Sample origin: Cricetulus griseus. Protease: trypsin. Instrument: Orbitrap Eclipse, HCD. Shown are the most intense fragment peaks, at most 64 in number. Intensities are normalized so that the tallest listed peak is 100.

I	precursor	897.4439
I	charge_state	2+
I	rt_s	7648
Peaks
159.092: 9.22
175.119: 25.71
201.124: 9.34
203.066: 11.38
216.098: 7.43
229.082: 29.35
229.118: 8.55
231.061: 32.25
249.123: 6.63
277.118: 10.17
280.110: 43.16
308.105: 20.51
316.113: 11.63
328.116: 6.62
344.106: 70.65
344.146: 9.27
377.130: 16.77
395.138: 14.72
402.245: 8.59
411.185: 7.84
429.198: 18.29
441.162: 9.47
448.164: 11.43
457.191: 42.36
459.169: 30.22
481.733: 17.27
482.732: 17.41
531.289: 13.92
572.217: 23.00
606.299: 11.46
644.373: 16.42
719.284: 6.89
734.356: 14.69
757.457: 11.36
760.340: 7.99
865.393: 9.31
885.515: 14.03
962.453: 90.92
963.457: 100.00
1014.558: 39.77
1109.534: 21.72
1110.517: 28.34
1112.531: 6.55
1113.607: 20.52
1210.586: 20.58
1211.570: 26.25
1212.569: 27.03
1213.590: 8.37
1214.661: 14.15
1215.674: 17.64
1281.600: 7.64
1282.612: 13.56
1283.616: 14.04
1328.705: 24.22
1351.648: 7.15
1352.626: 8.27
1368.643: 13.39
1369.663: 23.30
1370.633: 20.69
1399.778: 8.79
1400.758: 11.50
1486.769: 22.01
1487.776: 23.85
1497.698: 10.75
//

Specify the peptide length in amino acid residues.
Residue count: 15.

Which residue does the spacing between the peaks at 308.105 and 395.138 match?
Observed difference: 87.033. Matching residue: serine (S). Residue mass: 87.032.

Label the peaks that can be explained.
175.119 y1 +R, 402.245 y3 +NL, 531.289 y4 +E, 644.373 y5 +I, 757.457 y6 +I, 885.515 y7 +Q, 1014.558 y8 +E, 1214.661 y10 +TV, 1328.705 y11 +N, 1486.769 y13 +SA, 308.105 b2 +C(+57.02)F, 395.138 b3 +S, 377.130 b3-H2O, 448.164 b4-H2O, 280.110 a2, 1215.674 y10 M+1, 1487.776 y13 M+1

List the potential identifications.
C(+57.02)FSANTVEQIIENLR (99%)

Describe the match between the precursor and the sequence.
Calculated m/z 897.4462 implies an error of -2.5 ppm.